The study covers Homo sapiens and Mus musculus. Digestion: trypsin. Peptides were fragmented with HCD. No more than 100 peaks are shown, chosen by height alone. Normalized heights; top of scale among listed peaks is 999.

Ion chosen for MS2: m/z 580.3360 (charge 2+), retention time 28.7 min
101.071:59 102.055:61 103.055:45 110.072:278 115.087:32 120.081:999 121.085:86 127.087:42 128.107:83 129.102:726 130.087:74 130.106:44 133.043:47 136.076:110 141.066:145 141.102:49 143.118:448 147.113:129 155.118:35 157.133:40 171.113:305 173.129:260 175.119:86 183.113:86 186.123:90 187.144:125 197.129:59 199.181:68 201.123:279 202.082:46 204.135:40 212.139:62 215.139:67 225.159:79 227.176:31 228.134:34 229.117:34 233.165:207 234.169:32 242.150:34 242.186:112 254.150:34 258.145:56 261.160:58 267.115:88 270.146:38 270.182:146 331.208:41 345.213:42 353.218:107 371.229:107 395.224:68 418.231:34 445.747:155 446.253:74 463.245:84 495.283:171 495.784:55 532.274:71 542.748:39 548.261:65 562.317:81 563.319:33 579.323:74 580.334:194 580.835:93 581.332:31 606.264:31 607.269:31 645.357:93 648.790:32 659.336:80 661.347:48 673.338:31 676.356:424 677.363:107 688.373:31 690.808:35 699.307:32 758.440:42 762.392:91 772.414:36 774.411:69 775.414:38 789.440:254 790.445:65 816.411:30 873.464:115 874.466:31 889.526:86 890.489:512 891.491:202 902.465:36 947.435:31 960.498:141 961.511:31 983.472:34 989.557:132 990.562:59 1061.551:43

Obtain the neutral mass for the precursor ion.
The value is 1158.657 Da, the product of (m/z − 1.00728) and 2.

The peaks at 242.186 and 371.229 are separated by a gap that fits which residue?
The gap equals 129.043 and corresponds to glutamate (E), which has a residue mass of 129.043.

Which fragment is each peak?
147.11 y1, 676.36 y6, 789.44 y7, 395.22 y7 2+, 242.19 b2, 371.23 b3, 772.41 b7, 129.10 y1-H2O, 130.09 y1-NH3, 659.34 y6-NH3, 225.16 b2-NH3, 353.22 b3-H2O, 580.33 parent 2+, 101.07 Imm-Q, 102.06 Imm-E, 130.11 y1-H2O iso1, 580.84 parent 2+ iso1, 581.33 parent 2+ iso2, 677.36 y6 iso1, 790.45 y7 iso1

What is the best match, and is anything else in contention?
  KLELSSNQIK, strong